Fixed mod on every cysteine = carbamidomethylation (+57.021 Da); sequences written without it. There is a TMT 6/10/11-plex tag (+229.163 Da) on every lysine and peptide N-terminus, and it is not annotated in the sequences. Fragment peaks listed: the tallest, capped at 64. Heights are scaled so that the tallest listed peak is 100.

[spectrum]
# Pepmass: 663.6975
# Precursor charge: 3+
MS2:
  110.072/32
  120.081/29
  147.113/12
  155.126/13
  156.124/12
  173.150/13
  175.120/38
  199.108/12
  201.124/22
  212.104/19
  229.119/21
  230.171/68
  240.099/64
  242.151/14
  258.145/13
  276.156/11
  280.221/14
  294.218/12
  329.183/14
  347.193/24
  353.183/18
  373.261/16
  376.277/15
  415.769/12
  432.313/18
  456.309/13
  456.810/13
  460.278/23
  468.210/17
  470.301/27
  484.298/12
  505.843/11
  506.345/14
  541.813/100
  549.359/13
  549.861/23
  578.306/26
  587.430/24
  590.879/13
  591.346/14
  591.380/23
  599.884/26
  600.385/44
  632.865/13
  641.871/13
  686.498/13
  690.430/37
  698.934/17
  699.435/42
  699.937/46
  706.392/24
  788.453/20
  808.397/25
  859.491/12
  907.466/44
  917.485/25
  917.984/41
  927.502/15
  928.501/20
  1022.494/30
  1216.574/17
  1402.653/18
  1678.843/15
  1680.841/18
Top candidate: KWGHN(deam)VTEFQQR
Confidence: 99%
Error: +3.7 ppm
Protein: ERO1-like protein alpha (Ero1a, Q8R180)
Position in protein: 272-283
Measured neutral mass: 1988.071 Da
Order not shown by the fragments: F9-Q11
Identified fragments: {"541.813": "b5(2+)", "230.171": "intact tag", "907.466": "y7", "175.120": "y1", "110.072": "imm. H", "1022.494": "y8", "120.081": "imm. F", "578.306": "y4", "808.397": "y6", "587.430": "b1", "706.392": "b8(2+)", "1402.653": "y11", "1216.574": "y10", "591.346": "b6(2+)", "632.865": "b7-H2O(2+)", "641.871": "b7(2+)", "484.298": "b4(2+)", "415.769": "b3(2+)", "294.218": "b1(2+)"}

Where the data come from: The specimen is from Mus musculus. Recorded for this sample: strain: C57BL/6J; material: pancreatic islets.